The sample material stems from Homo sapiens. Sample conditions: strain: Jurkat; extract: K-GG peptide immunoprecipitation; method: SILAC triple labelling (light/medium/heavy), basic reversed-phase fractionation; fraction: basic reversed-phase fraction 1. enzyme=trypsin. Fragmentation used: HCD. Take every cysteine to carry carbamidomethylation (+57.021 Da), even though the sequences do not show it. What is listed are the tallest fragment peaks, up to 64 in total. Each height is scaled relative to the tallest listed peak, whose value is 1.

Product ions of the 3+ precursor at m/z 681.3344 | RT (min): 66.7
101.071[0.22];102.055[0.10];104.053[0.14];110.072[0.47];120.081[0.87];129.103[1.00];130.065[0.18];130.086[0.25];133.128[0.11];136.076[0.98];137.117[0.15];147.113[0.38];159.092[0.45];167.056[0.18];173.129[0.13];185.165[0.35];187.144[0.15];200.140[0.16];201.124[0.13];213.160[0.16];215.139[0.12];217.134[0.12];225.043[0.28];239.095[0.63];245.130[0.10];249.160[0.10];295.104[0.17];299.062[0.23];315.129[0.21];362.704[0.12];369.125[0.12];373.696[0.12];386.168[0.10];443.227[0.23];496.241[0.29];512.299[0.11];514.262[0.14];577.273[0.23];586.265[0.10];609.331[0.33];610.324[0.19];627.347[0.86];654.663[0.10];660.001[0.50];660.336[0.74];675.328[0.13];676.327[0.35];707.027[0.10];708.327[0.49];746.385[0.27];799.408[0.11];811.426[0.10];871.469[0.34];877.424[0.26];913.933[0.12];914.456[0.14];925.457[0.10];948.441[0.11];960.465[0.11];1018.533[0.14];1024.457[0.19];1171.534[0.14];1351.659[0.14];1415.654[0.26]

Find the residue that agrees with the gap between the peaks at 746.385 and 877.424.
The residue mass of methionine (M) is 131.040, which matches the gap of 131.039.

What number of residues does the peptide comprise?
Peptide length = 17 residues.

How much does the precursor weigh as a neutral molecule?
Applying (m/z − 1.00728) × 3 yields 2040.981 Da.

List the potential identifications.
KAQDALPFFM(+15.99)MHLGYEK
Confidence: 0.95

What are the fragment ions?
immonium Q 101.071
immonium E 102.055
immonium M 104.053
immonium H 110.072
immonium F 120.081
y1-18 129.103
y1-17 130.086
immonium Y 136.076
y1 147.113
b2 200.140
PF-28 internal 217.134
PF internal 245.130
AQD internal 315.129
b7^2+ 362.704
y6^2+ 373.696
AQDA internal 386.168
b4 443.227
y4 496.241
b5 514.262
y9^2+ 586.265
y5 609.331
b6-17 610.324
b6 627.347
precursor-64^3+ 660.001
precursor-64^3+ isotope 660.336
precursor-18^3+ 675.328
y11-64^2+ 676.327
y11^2+ 708.327
y6 746.385
b8 871.469
y7 877.424
b16^2+ 948.441
y8-64 960.465
b9 1018.533
y8 1024.457
y9 1171.534
y11-64 1351.659
y11 1415.654

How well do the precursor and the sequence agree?
The computed m/z is 681.3340; the error is therefore +0.6 ppm.

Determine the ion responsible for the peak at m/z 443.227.
m/z 443.227, ion b4, the first 4 residues (KAQD), charge 1+.

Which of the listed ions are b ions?
b2, b4, b5, b6, b7, b8, b9 and b16.